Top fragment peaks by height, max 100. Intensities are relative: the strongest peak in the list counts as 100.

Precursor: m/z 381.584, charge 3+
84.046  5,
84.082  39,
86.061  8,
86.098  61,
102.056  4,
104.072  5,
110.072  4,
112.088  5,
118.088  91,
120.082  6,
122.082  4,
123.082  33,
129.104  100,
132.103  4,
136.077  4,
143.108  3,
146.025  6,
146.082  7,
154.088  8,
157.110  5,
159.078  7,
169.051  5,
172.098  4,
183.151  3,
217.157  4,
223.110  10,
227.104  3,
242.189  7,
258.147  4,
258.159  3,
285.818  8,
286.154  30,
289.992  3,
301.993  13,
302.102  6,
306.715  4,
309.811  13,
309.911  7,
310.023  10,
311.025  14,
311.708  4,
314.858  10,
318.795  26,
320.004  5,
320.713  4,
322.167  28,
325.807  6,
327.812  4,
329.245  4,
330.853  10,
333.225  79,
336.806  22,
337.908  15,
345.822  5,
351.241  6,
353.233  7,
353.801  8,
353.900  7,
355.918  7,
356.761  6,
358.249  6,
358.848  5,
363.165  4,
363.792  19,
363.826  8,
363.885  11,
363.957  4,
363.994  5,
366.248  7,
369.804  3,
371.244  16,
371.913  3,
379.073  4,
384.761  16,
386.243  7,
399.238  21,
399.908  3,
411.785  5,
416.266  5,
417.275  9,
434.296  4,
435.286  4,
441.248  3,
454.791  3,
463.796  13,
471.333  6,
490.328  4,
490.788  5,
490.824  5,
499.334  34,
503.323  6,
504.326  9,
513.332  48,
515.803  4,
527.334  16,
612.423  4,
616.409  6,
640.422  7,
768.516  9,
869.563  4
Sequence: KELLKEKRV
Estimated probability: 0.50
Close rivals: KIKTVVQEVV (0.05)
Different peptides fit this precursor.
Measured neutral mass: 1141.730 Da
Annotation (top candidate):
y1: 118.088
imm. L/I: 86.098
b8++: 513.332
imm. K-NH3: 84.082
y8-NH3++: 499.334
b3: 371.244
b8-H2O++: 504.326
b3-H2O: 353.233
internal KEK: 386.243
imm. R-NH3: 112.088
imm. E-H2O: 84.046
b2: 258.147
b5: 612.423
y7-H2O++: 434.296
imm. E: 102.056
b7++: 435.286
b5++: 306.715
b7: 869.563

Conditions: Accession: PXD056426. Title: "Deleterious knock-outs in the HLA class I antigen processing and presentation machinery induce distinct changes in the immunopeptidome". The sample analysed here came from Homo sapiens. Conditions of this sample: strain: HAP1; material: cultured cells; extract: HLA class I immunopeptides (W6/32 immunoprecipitation). There was no protease digestion in this experiment. Instrument: Q Exactive HF, HCD.